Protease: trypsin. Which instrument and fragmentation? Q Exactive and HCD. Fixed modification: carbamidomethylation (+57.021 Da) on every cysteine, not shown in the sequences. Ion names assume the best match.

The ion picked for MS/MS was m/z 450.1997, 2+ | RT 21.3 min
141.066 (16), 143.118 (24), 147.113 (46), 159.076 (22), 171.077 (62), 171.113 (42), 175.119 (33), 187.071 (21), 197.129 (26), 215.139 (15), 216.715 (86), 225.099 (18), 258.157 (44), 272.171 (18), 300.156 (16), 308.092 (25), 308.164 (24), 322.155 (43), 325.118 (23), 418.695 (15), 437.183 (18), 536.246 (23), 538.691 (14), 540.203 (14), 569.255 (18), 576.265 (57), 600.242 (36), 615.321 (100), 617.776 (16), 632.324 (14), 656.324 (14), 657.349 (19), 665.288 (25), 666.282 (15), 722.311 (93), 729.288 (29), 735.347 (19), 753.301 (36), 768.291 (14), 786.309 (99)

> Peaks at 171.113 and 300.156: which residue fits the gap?
A gap of 129.043 fits glutamate (E), residue mass 129.043.

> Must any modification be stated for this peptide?
Yes, record oxidation on M6.

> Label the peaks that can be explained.
143.118: a2
171.113: b2
175.119: y1
258.157: y2-CH4SO
300.156: b3
322.155: y2
437.183: y3
536.246: y4-CH4SO
600.242: y4
665.288: y5-CH4SO
722.311: y6-CH4SO
729.288: y5
786.309: y6

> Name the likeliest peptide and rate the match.
LGEYDM[Oxidation]R
Conf.: 0.99

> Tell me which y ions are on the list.
y1, y2, y3, y4, y5 and y6.

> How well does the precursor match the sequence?
The m/z calculates to 450.2000, so the error is -0.7 ppm.

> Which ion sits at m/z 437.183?
The peak at m/z 437.183 belongs to y3, i.e. the last 3 residues (DMR), charge 1+.

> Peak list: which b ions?
b2 and b3.